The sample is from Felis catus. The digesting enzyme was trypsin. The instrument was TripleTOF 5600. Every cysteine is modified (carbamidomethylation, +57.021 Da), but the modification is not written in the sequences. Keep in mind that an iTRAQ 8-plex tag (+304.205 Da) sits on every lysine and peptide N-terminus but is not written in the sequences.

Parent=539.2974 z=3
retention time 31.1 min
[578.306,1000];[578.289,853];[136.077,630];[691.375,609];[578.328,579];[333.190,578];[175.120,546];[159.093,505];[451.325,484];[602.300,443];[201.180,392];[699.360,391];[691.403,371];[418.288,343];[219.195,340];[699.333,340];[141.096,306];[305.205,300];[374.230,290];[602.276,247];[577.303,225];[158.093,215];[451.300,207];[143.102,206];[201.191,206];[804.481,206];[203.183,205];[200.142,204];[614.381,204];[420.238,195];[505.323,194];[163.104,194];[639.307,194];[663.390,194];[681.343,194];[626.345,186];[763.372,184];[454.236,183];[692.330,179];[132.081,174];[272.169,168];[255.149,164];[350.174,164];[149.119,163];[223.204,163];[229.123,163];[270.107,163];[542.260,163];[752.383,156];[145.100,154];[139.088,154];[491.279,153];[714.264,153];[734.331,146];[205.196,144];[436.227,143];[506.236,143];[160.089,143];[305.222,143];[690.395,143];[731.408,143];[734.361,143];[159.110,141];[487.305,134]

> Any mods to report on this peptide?
No, none.

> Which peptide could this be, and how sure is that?
- SADLLLPPGDTGR	99%

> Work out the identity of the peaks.
158.093 [y1-NH3], 175.120 [y1], 333.190 [y3], 350.174 [y7^2+], 578.306 [b3], 602.300 [y6], 681.343 [y7-H2O], 691.403 [b4], 699.333 [y7], 804.481 [b5]